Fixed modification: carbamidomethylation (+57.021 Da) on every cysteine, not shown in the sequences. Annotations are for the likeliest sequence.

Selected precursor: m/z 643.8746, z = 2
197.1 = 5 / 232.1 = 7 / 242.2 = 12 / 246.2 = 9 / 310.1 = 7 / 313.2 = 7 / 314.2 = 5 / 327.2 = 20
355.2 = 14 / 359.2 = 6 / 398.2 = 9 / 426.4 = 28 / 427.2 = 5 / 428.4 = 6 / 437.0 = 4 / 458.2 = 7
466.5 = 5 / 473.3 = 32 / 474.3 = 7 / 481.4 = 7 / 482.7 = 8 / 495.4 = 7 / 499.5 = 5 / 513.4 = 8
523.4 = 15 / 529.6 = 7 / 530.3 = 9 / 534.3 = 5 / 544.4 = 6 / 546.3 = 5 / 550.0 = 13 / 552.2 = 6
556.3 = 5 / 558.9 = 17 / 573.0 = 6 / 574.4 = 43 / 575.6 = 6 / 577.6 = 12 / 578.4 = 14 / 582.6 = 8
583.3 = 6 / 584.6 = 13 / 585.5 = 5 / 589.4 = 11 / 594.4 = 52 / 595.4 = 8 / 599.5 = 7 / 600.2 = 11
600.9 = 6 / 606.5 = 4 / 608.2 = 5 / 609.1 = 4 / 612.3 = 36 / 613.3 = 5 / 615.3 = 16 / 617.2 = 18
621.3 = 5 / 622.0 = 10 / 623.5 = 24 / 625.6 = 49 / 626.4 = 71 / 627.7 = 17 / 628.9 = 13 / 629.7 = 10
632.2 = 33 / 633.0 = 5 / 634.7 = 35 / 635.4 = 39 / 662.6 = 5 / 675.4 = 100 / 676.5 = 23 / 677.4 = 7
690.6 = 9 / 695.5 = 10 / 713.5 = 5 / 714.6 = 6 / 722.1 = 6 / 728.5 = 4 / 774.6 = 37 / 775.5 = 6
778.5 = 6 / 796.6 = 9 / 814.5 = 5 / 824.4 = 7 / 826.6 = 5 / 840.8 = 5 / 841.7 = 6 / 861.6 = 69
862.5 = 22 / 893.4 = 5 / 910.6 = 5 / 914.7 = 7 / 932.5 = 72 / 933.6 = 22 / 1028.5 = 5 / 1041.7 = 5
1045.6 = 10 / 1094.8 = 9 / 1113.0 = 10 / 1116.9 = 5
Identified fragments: 246.2 [y2] | 359.2 [y3] | 473.3 [y4] | 574.4 [y5] | 675.4 [y6] | 774.6 [y7] | 861.6 [y8] | 932.5 [y9] | 1045.6 [y10] | 523.4 [y10²⁺] | 558.9 [y11²⁺] | 242.2 [b3] | 355.2 [b4] | 426.4 [b5] | 513.4 [b6] | 612.3 [b7] | 713.5 [b8] | 814.5 [b9] | 1041.7 [b11] | 550.0 [y11-H2O²⁺] | 495.4 [b6-H2O] | 695.5 [b8-H2O] | 796.6 [b9-H2O] | 910.6 [b10-H2O] | 327.2 [a4] | 398.2 [a5] | 594.4 [y12²⁺ or b7-H2O] | 634.7 [precursor-H2O²⁺] | 427.2 [b5+i] | 474.3 [y4+i] | 575.6 [y5+i] | 613.3 [b7+i] | 676.5 [y6+i] | 775.5 [y7+i] | 862.5 [y8+i] | 933.6 [y9+i]
Putative IDs:
1. VAAIASVTTNIAR [almost certain]
Molecular formula: C55H99N17O18 | Calculated monoisotopic mass: 1285.7354 Da | Share of listed intensity explained: 54%

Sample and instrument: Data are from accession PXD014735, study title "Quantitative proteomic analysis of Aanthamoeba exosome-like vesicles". The biological material was derived from Acanthamoeba castellanii. Sample details: strain: ATCC 30010; material: extracellular vesicles from culture supernatant; medium: PYG medium (proteose peptone yeast extract glucose); extract: exosome-like vesicle protein, trypsin digest, desalted. Digestion was done with trypsin. Peptides were fragmented with CID and the spectra were recorded on LTQ Orbitrap. Fragments were measured at unit resolution, so match them within 0.5 m/z.